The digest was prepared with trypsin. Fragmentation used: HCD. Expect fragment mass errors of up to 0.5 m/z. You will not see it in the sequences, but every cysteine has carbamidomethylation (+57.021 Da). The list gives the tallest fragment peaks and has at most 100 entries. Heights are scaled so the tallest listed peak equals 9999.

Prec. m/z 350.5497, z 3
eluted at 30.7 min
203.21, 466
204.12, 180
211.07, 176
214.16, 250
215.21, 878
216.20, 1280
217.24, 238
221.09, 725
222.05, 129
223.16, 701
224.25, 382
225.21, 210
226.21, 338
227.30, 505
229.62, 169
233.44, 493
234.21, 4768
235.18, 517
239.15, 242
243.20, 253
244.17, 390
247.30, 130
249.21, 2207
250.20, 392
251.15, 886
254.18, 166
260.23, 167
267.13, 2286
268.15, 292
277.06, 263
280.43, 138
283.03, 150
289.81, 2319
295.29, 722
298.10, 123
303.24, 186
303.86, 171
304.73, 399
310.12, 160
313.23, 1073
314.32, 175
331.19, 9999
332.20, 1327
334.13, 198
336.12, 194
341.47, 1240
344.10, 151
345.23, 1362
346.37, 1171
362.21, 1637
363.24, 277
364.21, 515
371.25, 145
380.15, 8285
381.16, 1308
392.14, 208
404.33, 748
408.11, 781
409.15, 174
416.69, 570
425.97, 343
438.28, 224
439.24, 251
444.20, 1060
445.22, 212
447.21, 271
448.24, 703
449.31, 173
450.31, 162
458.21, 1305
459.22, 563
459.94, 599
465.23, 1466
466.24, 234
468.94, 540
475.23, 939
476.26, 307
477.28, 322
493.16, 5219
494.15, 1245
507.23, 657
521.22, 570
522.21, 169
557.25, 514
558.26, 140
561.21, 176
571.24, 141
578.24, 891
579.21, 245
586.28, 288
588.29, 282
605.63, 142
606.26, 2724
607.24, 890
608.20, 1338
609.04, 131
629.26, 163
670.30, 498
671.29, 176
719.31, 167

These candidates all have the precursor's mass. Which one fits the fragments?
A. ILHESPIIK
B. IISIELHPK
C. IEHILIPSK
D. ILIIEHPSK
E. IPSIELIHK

Answer: C

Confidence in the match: firm
Explained peaks:
ion	m/z
y2	234.21
y3	331.19
b3-H2O	362.21
b3-H2O isotope	363.24
b3	380.15
b3 isotope	381.16
y4	444.20
y4 isotope	445.22
b4-H2O	475.23
b4-H2O isotope	476.26
b4	493.16
b4 isotope	494.15
y5	557.25
y5 isotope	558.26
b5	606.26
b5 isotope	607.24
y6	670.30
y6 isotope	671.29